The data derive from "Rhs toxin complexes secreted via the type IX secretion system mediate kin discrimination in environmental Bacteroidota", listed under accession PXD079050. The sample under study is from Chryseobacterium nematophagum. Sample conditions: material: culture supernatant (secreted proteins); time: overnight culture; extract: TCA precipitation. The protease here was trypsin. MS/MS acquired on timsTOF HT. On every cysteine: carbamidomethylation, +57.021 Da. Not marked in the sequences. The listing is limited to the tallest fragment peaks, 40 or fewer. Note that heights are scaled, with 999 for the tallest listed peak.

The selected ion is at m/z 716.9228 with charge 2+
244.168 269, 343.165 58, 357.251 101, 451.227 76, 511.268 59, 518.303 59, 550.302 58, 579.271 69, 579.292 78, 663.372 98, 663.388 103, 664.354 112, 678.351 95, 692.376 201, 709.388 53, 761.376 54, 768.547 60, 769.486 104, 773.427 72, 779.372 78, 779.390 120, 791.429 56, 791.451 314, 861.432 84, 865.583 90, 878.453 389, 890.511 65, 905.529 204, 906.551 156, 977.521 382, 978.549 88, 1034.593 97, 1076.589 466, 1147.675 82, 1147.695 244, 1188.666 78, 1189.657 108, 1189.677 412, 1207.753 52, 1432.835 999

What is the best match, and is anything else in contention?
  WVIQHDVVVIPK 99%

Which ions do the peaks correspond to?
244.168: y2
357.251: y3
664.354: b5
761.376: b6-H2O
769.486: y7
779.390: b6
861.432: b7-NH3
878.453: b7
906.551: y8
977.521: b8
1034.593: y9
1076.589: b9
1147.675: y10
1189.677: b10
1432.835: p

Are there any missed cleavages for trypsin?
There are none.

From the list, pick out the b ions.
b5, b6, b7, b8, b9 and b10.

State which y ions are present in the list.
y2, y3, y7, y8, y9 and y10.

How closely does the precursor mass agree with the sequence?
The calculated m/z comes out at 716.9192, for an error of +5.0 ppm.